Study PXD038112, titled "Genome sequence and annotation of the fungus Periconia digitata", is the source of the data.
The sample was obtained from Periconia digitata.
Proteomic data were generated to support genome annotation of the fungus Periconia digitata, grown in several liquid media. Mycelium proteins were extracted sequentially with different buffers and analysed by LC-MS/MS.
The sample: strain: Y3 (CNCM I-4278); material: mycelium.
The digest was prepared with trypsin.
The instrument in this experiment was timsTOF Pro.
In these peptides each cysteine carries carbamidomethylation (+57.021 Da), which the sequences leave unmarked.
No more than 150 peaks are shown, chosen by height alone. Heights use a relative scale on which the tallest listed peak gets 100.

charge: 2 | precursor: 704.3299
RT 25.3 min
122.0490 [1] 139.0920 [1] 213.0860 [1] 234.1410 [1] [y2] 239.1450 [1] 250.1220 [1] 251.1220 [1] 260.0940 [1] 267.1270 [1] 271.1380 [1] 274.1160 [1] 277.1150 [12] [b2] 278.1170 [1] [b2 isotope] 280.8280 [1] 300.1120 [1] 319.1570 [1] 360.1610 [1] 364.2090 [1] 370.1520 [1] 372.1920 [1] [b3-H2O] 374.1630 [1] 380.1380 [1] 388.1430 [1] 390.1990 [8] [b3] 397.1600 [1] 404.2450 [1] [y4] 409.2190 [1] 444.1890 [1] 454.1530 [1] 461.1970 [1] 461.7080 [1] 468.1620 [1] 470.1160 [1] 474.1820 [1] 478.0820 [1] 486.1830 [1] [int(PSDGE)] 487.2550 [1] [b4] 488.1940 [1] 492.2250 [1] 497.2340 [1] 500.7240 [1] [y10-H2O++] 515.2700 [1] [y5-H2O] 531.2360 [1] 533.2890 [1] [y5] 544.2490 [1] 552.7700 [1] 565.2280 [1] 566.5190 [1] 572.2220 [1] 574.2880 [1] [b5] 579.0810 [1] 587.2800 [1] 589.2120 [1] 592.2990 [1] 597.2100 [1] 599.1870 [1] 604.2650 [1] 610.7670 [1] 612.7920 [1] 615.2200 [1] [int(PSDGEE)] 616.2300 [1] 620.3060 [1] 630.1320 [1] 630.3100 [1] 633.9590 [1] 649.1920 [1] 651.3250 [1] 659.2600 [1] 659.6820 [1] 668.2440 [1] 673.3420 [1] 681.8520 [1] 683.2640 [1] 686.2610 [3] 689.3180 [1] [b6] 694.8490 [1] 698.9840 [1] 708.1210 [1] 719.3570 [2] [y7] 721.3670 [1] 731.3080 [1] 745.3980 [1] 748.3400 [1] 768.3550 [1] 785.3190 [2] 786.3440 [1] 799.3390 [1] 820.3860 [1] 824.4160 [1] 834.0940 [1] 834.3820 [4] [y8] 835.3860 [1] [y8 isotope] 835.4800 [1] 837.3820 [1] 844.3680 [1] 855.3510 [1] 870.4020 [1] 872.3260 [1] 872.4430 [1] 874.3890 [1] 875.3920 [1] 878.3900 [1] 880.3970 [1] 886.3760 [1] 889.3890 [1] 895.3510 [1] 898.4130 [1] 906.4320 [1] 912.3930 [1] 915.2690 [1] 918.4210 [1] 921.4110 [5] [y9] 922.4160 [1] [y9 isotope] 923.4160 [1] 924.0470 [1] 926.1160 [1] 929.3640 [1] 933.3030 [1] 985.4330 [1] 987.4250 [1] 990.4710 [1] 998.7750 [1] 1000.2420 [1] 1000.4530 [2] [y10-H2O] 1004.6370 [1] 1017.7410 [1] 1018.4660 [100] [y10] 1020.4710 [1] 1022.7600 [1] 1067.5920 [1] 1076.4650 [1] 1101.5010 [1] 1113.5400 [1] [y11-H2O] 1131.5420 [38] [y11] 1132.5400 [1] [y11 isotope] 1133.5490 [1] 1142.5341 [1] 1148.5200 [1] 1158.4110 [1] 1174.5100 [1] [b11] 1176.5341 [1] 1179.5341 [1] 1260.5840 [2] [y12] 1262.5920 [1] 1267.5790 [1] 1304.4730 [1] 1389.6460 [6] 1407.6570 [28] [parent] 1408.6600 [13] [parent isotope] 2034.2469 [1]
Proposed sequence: FELPSDGEEAVSK (confidence 99%)
Elemental formula: C61H94N14O24
Theoretical neutral mass: 1406.6565 Da
Explained intensity: 77%
Protein match: V-type proton ATPase catalytic subunit A (PDIGIT_LOCUS2931, A0A9W4XRC1)